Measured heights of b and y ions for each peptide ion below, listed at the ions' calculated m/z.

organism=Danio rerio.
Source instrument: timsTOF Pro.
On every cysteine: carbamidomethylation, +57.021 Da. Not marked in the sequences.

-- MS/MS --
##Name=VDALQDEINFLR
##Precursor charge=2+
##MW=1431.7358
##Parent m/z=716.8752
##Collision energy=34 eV
peak_mz	Abund	ion
215.103	406	b2
286.140	999	b3
399.224	333	b4
435.271	250	y3
527.282	728	b5
549.314	156	y4
642.309	718	b6
662.398	552	y5
771.352	229	b7
791.441	270	y6
884.436	448	b8
906.468	801	y7
998.479	708	b9
1034.526	94	y8
1147.611	94	y9
1218.648	229	y10
1333.675	739	y11

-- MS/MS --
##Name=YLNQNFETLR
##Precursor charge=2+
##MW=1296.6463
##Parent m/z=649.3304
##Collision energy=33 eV
peak_mz	Abund	ion
277.155	337	b2
288.203	241	y2
389.251	301	y3
391.198	999	b3
518.293	132	y4
519.256	108	b4
633.299	722	b5
665.362	614	y5
779.405	156	y6
780.367	120	b6
907.463	108	y7
1021.506	433	y8
1134.590	241	y9

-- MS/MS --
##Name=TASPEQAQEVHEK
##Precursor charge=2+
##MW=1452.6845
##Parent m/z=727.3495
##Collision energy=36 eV
peak_mz	Abund	ion
260.124	371	b3
276.155	196	y2
357.177	46	b4
413.214	283	y3
486.219	67	b5
512.283	371	y4
614.278	190	b6
641.325	999	y5
685.315	185	b7
769.384	489	y6
813.374	82	b8
840.421	633	y7
942.416	57	b9
968.480	397	y8
1041.485	108	b10
1097.522	330	y9
1194.575	118	y10
1281.607	113	y11

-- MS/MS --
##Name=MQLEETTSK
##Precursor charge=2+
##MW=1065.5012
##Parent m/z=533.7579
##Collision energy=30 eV
peak_mz	Abund	ion
260.106	295	b2
335.193	819	y3
373.190	344	b3
436.240	524	y4
565.283	819	y5
631.276	393	b5
694.325	426	y6
807.409	655	y7
935.468	999	y8

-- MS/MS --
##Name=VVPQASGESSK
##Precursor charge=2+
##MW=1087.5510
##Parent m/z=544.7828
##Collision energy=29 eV
peak_mz	Abund	ion
296.197	252	b3
321.177	604	y3
450.219	99	y4
495.293	220	b5
507.241	450	y5
594.273	538	y6
665.310	845	y7
793.369	856	y8
890.421	999	y9

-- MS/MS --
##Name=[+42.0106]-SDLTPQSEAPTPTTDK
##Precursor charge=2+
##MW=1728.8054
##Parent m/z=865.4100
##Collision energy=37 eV
peak_mz	Abund	ion
245.077	64	b2
262.140	157	y2
358.161	757	b3
363.187	478	y3
459.209	999	b4
561.288	385	y5
759.388	342	y7
771.352	185	b7
830.425	357	y8
959.468	64	y9
971.432	128	b9
1046.500	285	y10
1169.532	257	b11
1271.611	64	y12
1372.659	64	y13